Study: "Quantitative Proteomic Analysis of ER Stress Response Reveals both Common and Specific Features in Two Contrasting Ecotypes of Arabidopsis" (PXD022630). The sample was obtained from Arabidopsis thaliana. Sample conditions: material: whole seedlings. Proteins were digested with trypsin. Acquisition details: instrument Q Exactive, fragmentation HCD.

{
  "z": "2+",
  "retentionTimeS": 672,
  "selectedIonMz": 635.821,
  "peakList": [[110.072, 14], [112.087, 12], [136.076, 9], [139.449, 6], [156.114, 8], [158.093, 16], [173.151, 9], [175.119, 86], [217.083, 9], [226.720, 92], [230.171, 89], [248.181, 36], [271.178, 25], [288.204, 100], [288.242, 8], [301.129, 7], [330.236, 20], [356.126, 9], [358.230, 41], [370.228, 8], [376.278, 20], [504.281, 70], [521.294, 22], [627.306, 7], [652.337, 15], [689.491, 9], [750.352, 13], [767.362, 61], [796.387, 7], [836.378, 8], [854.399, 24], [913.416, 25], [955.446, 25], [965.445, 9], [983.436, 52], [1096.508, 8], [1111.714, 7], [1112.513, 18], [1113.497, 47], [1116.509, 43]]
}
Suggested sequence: (tmt)-QYMDSEIR
Probability: 99%
Chemical formula: C51[13C]4H88N13[15N]O18S; Calculated mass: 1269.6226 Da; Cleavages seen: 7 of 7; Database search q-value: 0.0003; Stretches of unproven order: none
Ion assignments: 288.204 [y2]; 230.171 [whole tag]; 175.119 [y1]; 504.281 [y4]; 767.362 [b4]; 983.436 [b6]; 358.230 [b1]; 271.178 [y2-NH3]; 913.416 [y7]; 955.446 [a6]; 854.399 [b5]; 521.294 [b2]; 330.236 [a1]; 158.093 [y1-NH3]; 652.337 [b3]; 750.352 [y6]; 112.087 [imm R-NH3]; 136.076 [imm Y]; 217.083 [internal SE]; 1096.508 [b7]; 836.378 [b5-H2O]; 627.306 [p-NH3++]